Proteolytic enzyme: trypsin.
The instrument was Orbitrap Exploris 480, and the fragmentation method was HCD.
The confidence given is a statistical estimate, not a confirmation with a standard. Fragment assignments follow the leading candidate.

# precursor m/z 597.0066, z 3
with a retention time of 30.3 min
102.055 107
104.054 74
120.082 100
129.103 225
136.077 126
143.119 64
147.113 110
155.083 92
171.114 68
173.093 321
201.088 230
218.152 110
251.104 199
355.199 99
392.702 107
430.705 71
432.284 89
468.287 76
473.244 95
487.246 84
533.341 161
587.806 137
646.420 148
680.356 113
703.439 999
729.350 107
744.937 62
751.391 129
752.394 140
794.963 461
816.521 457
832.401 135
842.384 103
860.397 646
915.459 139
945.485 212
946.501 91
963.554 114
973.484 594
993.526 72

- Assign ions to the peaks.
  y1	147.113
y2	218.152
y4	432.284
y6	646.420
y7	703.439
y8	816.521
y15++	794.963
b2	201.088
b7	729.350
b8	860.397
b8++	430.705
b9	973.484
b9++	487.246
y1-H2O	129.103
b8-H2O	842.384
a2	173.093
a8	832.401
a9	945.485
int. IG-CO	143.119
int. IG	171.114
Imm-E	102.055
Imm-M	104.054

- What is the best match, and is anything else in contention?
  1. AETSRPSMIIGLTTIAK (99%)

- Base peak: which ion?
  m/z 703.439 is identified as y7, representing the last 7 residues (GLTTIAK), charge 1+.

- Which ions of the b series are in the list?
  b2, b7, b8 and b9.

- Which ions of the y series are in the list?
  y1, y2, y4, y6, y7, y8 and y15.